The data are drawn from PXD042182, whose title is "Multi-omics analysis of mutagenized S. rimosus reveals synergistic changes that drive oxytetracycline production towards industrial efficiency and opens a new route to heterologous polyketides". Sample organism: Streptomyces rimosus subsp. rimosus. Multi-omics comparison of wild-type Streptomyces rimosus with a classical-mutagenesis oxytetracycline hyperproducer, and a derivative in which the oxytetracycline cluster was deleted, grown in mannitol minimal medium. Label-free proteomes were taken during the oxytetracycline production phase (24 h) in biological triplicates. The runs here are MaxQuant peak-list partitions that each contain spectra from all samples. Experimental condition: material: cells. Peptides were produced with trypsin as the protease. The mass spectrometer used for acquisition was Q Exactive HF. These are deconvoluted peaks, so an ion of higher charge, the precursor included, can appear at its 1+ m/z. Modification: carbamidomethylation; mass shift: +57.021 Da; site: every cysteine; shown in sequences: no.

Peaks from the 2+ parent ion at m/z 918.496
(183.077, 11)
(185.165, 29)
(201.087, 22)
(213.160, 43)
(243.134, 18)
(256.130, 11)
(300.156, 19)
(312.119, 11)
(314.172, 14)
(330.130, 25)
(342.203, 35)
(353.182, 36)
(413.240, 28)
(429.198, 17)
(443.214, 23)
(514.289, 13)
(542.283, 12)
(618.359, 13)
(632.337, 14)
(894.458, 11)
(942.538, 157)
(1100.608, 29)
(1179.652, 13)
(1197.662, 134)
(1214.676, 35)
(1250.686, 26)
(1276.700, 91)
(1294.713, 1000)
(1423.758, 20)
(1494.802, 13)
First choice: VLEAEPPGTPGAVLTTAGR
Est. probability: 90%
Modifications: none
Explained intensity: 94%
Bonds covered: 8 of 18
Protein match: PTS-dependent dihydroxyacetone kinase, ADP-binding subunit DhaL (dhaL, A0ABY3ZG24)
Protein positions: 55-73
Species: Streptomyces rimosus
Precursor neutral mass: 1834.977 Da
Ion assignments: y6 (618.359), y10 (942.538), y12 (1100.608), y13 (1197.662), y14 (1294.713), y15 (1423.758), y16 (1494.802), b2 (213.160), b3 (342.203), b4 (413.240), b5 (542.283), b9 (894.458), y13-H2O (1179.652), y14-H2O (1276.700), a2 (185.165), a5 (514.289), EA-H2O internal (183.077), EA internal (201.087), LE internal (243.134), PGT internal (256.130), EAE-H2O internal (312.119), LEA internal (314.172), EAE internal (330.130), PPGT internal (353.182), LEAE internal (443.214)